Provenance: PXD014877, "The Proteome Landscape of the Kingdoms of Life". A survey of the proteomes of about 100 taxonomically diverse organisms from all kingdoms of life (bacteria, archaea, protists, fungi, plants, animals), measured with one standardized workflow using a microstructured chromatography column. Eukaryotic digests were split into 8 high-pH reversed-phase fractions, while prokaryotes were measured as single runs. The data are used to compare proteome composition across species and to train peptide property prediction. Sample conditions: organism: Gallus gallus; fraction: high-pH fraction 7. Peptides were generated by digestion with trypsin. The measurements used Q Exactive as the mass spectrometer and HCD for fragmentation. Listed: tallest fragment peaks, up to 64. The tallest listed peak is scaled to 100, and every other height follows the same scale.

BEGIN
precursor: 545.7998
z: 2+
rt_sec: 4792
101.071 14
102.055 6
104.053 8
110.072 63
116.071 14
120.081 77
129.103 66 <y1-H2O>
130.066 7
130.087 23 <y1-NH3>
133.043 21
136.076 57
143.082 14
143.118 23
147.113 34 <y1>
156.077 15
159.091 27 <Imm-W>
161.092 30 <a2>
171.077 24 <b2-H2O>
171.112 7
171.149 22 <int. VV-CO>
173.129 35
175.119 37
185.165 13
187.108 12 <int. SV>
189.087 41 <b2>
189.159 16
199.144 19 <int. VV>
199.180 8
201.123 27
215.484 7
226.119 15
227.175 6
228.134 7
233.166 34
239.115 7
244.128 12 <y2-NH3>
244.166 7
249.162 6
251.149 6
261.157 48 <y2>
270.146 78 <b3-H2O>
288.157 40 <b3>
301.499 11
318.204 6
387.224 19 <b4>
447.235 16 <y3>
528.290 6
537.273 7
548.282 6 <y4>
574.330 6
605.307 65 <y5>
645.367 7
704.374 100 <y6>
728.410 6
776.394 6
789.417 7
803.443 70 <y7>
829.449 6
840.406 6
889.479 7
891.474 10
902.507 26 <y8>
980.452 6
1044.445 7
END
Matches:
1) TSVVVGTWNK, 99%
Modifications: none | Calculated mass: 1089.5819 Da | Precursor error: +2.9 ppm | Explained intensity: 54% | Bond coverage: 8 of 9 | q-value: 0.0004 | Protein: Endoplasmic reticulum lectin (ERLEC1, A0A8V0YZ57) | Location: 368-377 | Organism: Gallus gallus | Measured neutral mass: 1089.585 Da | Stretches of unproven order: T1-S2